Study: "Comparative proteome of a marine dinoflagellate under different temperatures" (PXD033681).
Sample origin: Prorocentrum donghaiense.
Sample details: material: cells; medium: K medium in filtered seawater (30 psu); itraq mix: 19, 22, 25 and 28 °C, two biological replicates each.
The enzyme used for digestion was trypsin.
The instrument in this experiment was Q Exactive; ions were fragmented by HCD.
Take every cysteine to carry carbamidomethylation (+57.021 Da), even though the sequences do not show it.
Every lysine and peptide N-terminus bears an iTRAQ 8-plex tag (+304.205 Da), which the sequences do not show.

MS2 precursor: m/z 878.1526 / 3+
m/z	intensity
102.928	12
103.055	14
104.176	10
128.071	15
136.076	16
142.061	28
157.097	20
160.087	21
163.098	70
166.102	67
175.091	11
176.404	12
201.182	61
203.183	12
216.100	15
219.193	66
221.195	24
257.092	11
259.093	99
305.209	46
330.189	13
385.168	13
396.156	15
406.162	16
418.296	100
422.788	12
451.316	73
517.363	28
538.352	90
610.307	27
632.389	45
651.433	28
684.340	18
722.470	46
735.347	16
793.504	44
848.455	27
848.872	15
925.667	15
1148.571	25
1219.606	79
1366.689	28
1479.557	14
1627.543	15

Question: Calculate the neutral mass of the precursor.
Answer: 2631.436 Da = 3 × (m/z − 1.00728).

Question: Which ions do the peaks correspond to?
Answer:
b1: 418.296
y2: 538.352
b10: 1219.606
y1: 451.316
tag ion: 305.209
y4: 722.470
b3: 632.389
y5: 793.504
b2: 517.363
y3: 651.433
b11: 1366.689
b5: 848.455
b9: 1148.571
internal VG: 157.097

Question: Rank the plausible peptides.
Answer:
- IVDTN[Deamidated]GAGDAFVGGFLAALSK - 98%

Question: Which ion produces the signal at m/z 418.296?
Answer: That's b1 at m/z 418.296, in other words the first residue (I), charge 1+.

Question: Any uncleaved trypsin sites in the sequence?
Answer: Zero missed sites.